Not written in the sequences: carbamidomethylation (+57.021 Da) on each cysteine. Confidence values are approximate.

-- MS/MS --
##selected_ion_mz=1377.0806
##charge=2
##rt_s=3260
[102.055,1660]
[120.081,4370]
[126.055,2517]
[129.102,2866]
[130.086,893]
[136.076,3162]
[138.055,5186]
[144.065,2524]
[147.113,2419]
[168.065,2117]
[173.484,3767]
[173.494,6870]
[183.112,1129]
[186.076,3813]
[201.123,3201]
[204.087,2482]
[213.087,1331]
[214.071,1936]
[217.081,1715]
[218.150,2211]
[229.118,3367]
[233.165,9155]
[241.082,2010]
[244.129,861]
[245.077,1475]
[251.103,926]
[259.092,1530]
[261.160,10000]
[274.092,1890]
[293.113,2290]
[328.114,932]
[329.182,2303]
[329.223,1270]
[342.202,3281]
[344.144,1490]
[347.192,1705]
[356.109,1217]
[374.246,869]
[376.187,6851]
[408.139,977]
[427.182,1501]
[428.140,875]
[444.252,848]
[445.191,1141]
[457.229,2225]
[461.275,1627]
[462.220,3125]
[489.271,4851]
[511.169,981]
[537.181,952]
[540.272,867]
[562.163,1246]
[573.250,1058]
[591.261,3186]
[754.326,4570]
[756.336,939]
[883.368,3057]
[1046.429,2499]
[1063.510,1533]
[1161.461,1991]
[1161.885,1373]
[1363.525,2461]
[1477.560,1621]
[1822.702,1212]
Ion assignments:
147.113: y1
218.150: y2
347.192: y3
462.220: y4
591.261: y5
754.326: y6
883.368: y7
1046.429: y8
1161.461: y9
1363.525: y11
1477.560: y12
261.160: b2
374.246: b3
489.271: b4
129.102: y1-H2O
130.086: y1-NH3
201.123: y2-NH3
329.182: y3-H2O
445.191: y4-NH3
573.250: y5-H2O
233.165: a2
461.275: a4
217.081: DT internal
229.118: LD internal
245.077: ED internal
293.113: YE internal
342.202: LDL internal
344.144: DLD internal
376.187: FLD internal
408.139: DYE internal
457.229: LDLD internal
537.181: EYED internal
102.055: imm E
120.081: imm F
136.076: imm Y
Peptide call: IFLDLDTDDDLNSDDYEYEDEAK (99%)
Modified residues: none | Calculated mass: 2752.1399 Da | Error: +2.4 ppm | Share of listed intensity explained: 64% | Cleavages seen: 14 of 22 | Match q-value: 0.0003 | Protein: Ubiquitin carboxyl-terminal hydrolase 13 (USP13, Q92995) | Taxon: Homo sapiens

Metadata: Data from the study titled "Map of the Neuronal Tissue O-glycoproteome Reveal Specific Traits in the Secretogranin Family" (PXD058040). Sample from Homo sapiens. Conditions of this sample: strain: SH-SY5Y; material: conditioned culture medium (secretome); genotype: wild type; medium: serum-free RPMI. The enzyme used for digestion was trypsin. Peptides were fragmented with HCD and the spectra were recorded on Orbitrap Fusion.